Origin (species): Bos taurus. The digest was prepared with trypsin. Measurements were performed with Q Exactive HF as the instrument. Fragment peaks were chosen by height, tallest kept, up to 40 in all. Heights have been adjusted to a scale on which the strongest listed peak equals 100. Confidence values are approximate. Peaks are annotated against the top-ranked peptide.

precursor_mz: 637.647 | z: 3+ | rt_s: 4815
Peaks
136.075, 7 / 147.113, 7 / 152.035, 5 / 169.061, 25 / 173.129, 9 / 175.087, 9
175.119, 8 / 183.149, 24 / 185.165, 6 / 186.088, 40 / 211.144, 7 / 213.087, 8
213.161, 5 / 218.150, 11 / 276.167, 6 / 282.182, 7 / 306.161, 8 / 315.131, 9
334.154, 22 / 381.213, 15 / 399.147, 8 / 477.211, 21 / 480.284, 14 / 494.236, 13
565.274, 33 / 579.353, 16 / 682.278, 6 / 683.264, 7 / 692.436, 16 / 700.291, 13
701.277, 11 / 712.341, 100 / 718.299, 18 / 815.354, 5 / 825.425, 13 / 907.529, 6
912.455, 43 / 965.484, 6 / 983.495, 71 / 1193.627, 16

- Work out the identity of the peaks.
  y5	712.341
y8	983.495
y7	912.455
b2	186.088
y4	565.274
b2-NH3	169.061
PI-CO internal	183.149
y3-NH3	477.211
b7	718.299
y10	1193.627
y3	494.236
y6	825.425
b7-H2O	700.291
b7-NH3	701.277
b3	315.131
b4-NH3	399.147
y1	175.119
PIA internal	282.182
PI internal	211.144
y8-H2O	965.484
y2	276.167
b8	815.354

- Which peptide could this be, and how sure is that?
  1. GQETSTNPIASIFAW[Dioxidation]TR [strong]

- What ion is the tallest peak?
  The peak at m/z 712.341 is assigned to y5, which represents the last 5 residues (FAWTR), charge 1+.

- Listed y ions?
  y1, y2, y3, y4, y5, y6, y7, y8 and y10.

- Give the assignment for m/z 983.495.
  The identity of the m/z 983.495 peak is y8: the last 8 residues (ASIFAWTR), charge 1+.

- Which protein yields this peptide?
  Isocitrate dehydrogenase [NADP] (IDH1, A0A140T8A5), residues 322 to 338.